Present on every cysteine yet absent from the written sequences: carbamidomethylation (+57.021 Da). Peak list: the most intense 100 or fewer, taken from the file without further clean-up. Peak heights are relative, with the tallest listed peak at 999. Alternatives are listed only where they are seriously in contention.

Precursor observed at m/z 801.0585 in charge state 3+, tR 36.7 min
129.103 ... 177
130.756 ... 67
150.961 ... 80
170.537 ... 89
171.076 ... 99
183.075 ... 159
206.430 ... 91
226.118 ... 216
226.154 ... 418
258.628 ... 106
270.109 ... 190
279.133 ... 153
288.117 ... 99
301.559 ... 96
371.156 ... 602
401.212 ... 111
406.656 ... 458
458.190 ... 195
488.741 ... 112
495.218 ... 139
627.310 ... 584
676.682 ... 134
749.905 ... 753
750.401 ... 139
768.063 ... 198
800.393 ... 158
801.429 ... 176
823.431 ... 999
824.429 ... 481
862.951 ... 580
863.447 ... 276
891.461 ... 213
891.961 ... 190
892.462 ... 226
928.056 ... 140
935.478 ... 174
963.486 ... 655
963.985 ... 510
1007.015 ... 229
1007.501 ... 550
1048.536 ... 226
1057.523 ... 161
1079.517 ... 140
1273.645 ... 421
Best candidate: [Acetyl]-SASTSGSGPEPKPQPQPVPEPER
Chance of being right: 0.99
Modifications: acetylation on the N-terminus
Source protein: Oxysterol-binding protein 2 (OSBP2, Q969R2)
Residues: 40-62
Order not fixed by the main ion series: S1-S3, G6-S7, P9-E10, P11-K12, P13-Q14, P15-Q16, P17-V18, P19-E20, P21-R23
Ion assignments: 183.075 b2-H2O, 226.118 internal-PQ, 226.154 internal-PK, 270.109 b3-H2O, 288.117 b3, 371.156 b4-H2O, 401.212 y3, 458.190 b5-H2O, 627.310 y5, 749.905 y13^2, 750.401 y13^2 M+1, 823.431 y7, 824.429 y7 M+1, 862.951 y15^2, 863.447 y15^2 M+1, 891.461 y16^2, 891.961 y16^2 M+1, 892.462 y16^2 M+2, 963.486 y18^2, 963.985 y18^2 M+1, 1007.015 y19^2, 1048.536 y9, 1057.523 y20^2, 1273.645 y11

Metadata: Organism: Homo sapiens. Fragmentation was carried out by HCD.